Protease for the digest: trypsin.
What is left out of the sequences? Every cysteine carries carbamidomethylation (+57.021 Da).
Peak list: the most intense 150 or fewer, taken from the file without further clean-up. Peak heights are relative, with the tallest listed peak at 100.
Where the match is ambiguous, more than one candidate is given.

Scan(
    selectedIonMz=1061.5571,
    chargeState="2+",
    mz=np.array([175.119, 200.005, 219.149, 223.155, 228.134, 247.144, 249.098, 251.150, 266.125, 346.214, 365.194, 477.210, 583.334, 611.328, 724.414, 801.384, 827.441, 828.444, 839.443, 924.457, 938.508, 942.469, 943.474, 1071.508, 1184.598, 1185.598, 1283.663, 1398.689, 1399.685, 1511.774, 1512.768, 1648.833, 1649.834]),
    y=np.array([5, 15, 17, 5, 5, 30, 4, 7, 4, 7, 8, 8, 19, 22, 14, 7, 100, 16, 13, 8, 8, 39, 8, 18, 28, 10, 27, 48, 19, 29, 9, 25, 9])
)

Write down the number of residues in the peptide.
Number of residues: 18.

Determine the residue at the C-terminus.
Arginine, i.e. R.

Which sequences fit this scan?
VFVQHIDVLEN[Deamidated]SLGFTFR
Certainty: secure

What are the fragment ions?
ion	m/z
y1	175.119
a2	219.149
internal HI-CO	223.155
internal VQ	228.134
b2	247.144
internal HI	251.150
internal QH	266.125
b3	346.214
internal VQH	365.194
a5	583.334
b5	611.328
b6	724.414
y7	827.441
y7 13C	828.444
b7	839.443
y8-H2O	924.457
b8	938.508
y8	942.469
y8 13C	943.474
y9	1071.508
y10	1184.598
y10 13C	1185.598
y11	1283.663
y12	1398.689
y12 13C	1399.685
y13	1511.774
y13 13C	1512.768
y14	1648.833
y14 13C	1649.834

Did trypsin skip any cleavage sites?
No.

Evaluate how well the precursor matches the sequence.
The m/z calculates to 1061.5520, so the error is +4.8 ppm.